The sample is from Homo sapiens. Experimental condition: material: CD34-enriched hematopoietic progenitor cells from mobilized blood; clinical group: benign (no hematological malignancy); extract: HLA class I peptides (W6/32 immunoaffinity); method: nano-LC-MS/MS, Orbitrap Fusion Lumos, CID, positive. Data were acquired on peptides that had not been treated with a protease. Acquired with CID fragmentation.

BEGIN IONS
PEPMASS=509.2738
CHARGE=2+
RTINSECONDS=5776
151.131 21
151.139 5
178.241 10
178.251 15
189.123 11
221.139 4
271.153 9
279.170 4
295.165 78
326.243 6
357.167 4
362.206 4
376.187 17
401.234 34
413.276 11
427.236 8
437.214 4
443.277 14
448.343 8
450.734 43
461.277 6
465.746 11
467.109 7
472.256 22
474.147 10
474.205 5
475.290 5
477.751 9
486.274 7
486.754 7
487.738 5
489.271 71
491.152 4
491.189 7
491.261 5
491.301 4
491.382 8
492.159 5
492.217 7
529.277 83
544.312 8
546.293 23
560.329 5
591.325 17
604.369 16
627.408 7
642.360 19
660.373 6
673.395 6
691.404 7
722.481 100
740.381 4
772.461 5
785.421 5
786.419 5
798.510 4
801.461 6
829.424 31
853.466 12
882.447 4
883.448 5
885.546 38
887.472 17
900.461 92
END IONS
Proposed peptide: FLDLGPWAV
Match probability: 99%
Theoretical neutral mass: 1016.5331 Da
Intensity explained: 37%
Cleavages seen: 5 of 8
Taxon: Homo sapiens
Stretches of unproven order: F1-D3, P6-W7
Annotated peaks: 189.123 -> y2, 472.256 -> y4, 529.277 -> y5, 642.360 -> y6, 376.187 -> b3, 489.271 -> b4, 546.293 -> b5, 829.424 -> b7, 900.461 -> b8, 882.447 -> b8-H2O, 461.277 -> a4, 883.448 -> b8-H2O 13C
Another precursor seems to contribute: ILVSPLVYL (2+), giving 295.165 -> y2, 326.243 -> b3, 413.276 -> b4, 604.369 -> y5, 691.404 -> y6, 722.481 -> b7, 885.546 -> b8